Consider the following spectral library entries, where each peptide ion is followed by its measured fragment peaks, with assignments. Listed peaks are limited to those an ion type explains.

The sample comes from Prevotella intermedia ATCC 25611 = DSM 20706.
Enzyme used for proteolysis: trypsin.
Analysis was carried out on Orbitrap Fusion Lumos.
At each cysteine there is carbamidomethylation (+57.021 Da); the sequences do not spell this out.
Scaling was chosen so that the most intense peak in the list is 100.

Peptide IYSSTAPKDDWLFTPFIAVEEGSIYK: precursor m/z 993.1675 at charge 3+
120.081;61 = imm F
129.102;19 = y1-H2O
136.076;37 = imm Y
147.113;12 = y1
159.092;29 = imm W
217.134;35 = PF-CO internal
226.156;14 = PK internal
245.129;56 = PF internal
249.160;40 = a2
277.155;15 = b2
310.177;25 = y2
346.176;23 = b3-H2O
358.213;31 = PFI internal
429.250;31 = PFIA internal
567.314;31 = y5
642.287;18 = PKDDW internal
696.360;28 = y6
755.372;48 = PKDDWL internal
825.401;35 = y7
924.470;45 = y8
995.505;79 = y9
1078.498;18 = b10
1108.588;46 = y10
1255.658;23 = y11
1264.579;27 = b11
1265.584;29 = b11 M+1
1352.710;100 = y12
1377.665;22 = b12
1453.767;13 = y13
1607.766;11 = b14-H2O
Probability: 99%

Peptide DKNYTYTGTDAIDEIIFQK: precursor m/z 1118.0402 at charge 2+
120.081;17 = imm F
129.102;41 = y1-H2O
147.113;23 = y1
226.119;35 = b2-H2O
244.129;46 = b2
250.119;18 = NY-CO internal
257.161;24 = y2-H2O
258.145;41 = y2-NH3
275.172;32 = y2
276.135;29 = FQ internal
278.114;24 = NY internal
340.161;20 = b3-H2O
341.146;18 = b3-NH3
358.172;44 = b3
422.241;100 = y3
493.241;30 = a4
521.236;33 = b4
535.325;75 = y4
604.275;20 = b5-H2O
622.284;22 = b5
648.408;31 = y5
777.452;33 = y6
785.341;33 = b6
868.384;18 = b7-H2O
886.397;19 = b7
892.478;40 = y7
1076.599;31 = y9
1191.624;20 = y10
1349.697;51 = y12
1450.744;56 = y13
1587.683;26 = b14
1613.805;43 = y14
1714.852;29 = y15
Probability: 99%

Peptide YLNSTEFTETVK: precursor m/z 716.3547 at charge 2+
120.081;3 = imm F
129.102;7 = y1-H2O
130.086;3 = y1-NH3
136.076;82 = imm Y
147.113;9 = y1
202.082;6 = NS internal
228.134;5 = LN internal
246.182;3 = y2
249.160;100 = a2
277.155;30 = b2
347.229;11 = y3
391.198;9 = b3
461.203;4 = b4-NH3
476.271;8 = y4
577.320;12 = y5
724.388;21 = y6
835.423;4 = y7-H2O
853.431;25 = y7
954.478;23 = y8
1023.500;5 = y9-H2O
1041.510;31 = y9
1137.542;8 = y10-H2O
1138.531;15 = y10-NH3
1155.553;61 = y10
1268.639;6 = y11
Probability: 99%